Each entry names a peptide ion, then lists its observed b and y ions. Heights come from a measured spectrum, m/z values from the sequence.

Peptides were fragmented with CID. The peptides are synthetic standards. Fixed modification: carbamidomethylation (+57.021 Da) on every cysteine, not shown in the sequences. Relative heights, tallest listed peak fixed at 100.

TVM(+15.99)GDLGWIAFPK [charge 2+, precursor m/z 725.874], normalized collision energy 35
* 244.166,"15" y2
* 348.159,"3" b3
* 381.221,"1" y6²⁺
* 391.234,"35" y3
* 405.180,"2" b4
* 462.271,"14" y4
* 466.274,"1" y8²⁺
* 520.207,"6" b5
* 552.298,"1" y10²⁺
* 575.355,"16" y5
* 625.816,"100" y11²⁺
* 633.291,"9" b6
* 675.350,"3" y12²⁺
* 690.313,"6" b7
* 761.434,"12" y6
* 818.456,"35" y7
* 876.392,"7" b8
* 931.540,"13" y8
* 989.476,"7" b9
* 1046.567,"4" y9
* 1060.513,"23" b10
* 1103.588,"23" y10
* 1207.582,"20" b11
* 1250.624,"18" y11
* 1304.634,"1" b12
* 1349.692,"1" y12

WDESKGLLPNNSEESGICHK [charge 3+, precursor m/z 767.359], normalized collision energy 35
* 279.147,"1" y4²⁺
* 284.172,"2" y2
* 302.114,"3" b2
* 307.658,"1" y5²⁺
* 323.645,"1" b5²⁺
* 351.174,"1" y6²⁺
* 352.156,"1" b6²⁺
* 408.698,"1" b7²⁺
* 415.695,"2" y7²⁺
* 431.156,"3" b3
* 444.202,"9" y3
* 465.240,"1" b8²⁺
* 480.216,"3" y8²⁺
* 513.766,"2" b9²⁺
* 518.188,"4" b4
* 523.732,"2" y9²⁺
* 557.286,"4" y4
* 570.788,"2" b10²⁺
* 580.754,"5" y10²⁺
* 614.308,"12" y5
* 627.809,"2" b11²⁺
* 637.775,"2" y11²⁺
* 646.283,"5" b5
* 671.325,"8" b12²⁺
* 686.302,"100" y12²⁺
* 701.340,"21" y6
* 703.305,"7" b6
* 735.847,"10" b13²⁺
* 742.844,"28" y13²⁺
* 799.386,"8" y14²⁺
* 800.368,"6" b14²⁺
* 816.389,"10" b7
* 827.896,"28" y15²⁺
* 830.383,"18" y7
* 843.884,"1" b15²⁺
* 872.395,"2" b16²⁺
* 891.944,"5" y16²⁺
* 929.473,"53" b8
* 935.460,"19" y17²⁺
* 959.425,"14" y8
* 999.981,"16" y18²⁺
* 1008.952,"1" b18²⁺
* 1026.526,"1" b9
* 1046.457,"11" y9
* 1077.481,"8" b19²⁺
* 1140.568,"3" b10
* 1160.500,"3" y10
* 1254.611,"1" b11
* 1274.543,"2" y11
* 1341.643,"1" b12
* 1371.596,"4" y12
* 1470.686,"1" b13
* 1484.680,"1" y13
* 1597.764,"1" y14
* 1599.729,"1" b14
* 1654.785,"1" y15
* 1686.761,"1" b15

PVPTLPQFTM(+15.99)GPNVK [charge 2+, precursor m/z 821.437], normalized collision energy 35
* 246.181,"1" y2
* 294.181,"2" b3
* 360.224,"1" y3
* 395.229,"1" b4
* 455.229,"1" y8²⁺
* 457.277,"1" y4
* 508.313,"6" b5
* 514.298,"1" y5
* 519.258,"1" y9²⁺
* 567.784,"3" y10²⁺
* 605.366,"1" b6
* 624.326,"3" y11²⁺
* 661.334,"1" y6
* 674.850,"1" y12²⁺
* 723.376,"100" y13²⁺
* 733.424,"1" b7
* 762.381,"2" y7
* 772.911,"1" y14²⁺
* 880.493,"1" b8
* 909.450,"1" y8
* 981.540,"1" b9
* 1037.508,"1" y9
* 1128.576,"1" b10
* 1134.561,"31" y10
* 1185.597,"1" b11
* 1247.645,"1" y11
* 1282.650,"1" b12
* 1348.693,"1" y12
* 1396.693,"1" b13
* 1445.746,"3" y13
* 1495.761,"1" b14
* 1544.814,"1" y14